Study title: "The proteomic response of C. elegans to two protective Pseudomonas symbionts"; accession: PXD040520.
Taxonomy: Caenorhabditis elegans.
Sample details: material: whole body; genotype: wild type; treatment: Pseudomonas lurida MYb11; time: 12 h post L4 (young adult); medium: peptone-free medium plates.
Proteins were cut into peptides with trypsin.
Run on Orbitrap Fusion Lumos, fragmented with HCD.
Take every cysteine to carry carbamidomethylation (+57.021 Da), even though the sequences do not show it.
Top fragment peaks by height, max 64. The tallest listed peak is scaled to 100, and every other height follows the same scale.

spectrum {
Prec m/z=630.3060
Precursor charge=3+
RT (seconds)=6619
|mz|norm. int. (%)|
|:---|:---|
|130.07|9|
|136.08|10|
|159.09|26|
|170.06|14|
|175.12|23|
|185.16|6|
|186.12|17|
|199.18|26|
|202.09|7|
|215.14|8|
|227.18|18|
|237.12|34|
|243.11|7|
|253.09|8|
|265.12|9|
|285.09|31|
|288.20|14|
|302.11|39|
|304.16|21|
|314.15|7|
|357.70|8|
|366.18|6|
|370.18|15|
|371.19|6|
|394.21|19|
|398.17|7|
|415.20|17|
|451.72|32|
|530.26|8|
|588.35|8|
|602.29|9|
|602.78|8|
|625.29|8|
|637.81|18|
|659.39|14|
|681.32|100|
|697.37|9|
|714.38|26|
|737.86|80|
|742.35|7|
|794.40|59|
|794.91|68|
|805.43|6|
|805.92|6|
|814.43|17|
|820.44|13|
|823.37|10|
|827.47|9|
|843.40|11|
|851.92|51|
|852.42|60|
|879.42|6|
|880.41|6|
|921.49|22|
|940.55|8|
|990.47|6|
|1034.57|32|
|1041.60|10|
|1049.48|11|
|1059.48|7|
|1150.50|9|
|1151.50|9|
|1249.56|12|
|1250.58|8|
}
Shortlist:
1. WDIISASVDDRTPEER - 99%
Formula: C80H125N23O30
Precursor mass error: -0.1 ppm
Intensity explained: 57%
Bond coverage: 11 of 15
From protein: Glutamate--cysteine ligase (gcs-1, Q20117)
Location: 302-317
Taxon: Caenorhabditis elegans
Measured neutral mass: 1887.896 Da
Identified fragments:
* 159.09 = imm. W
* 175.12 = y1
* 199.18 = int II-CO
* 227.18 = int II
* 302.11 = b2
* 304.16 = y2
* 394.21 = y6++
* 415.20 = b3
* 451.72 = y7++
* 530.26 = y4
* 602.29 = y10++
* 637.81 = y11++
* 681.32 = y12++
* 737.86 = y13++
* 794.40 = y14++
* 794.91 = y14++ 13C
* 843.40 = y15-NH3++
* 851.92 = y15++
* 852.42 = y15++ 13C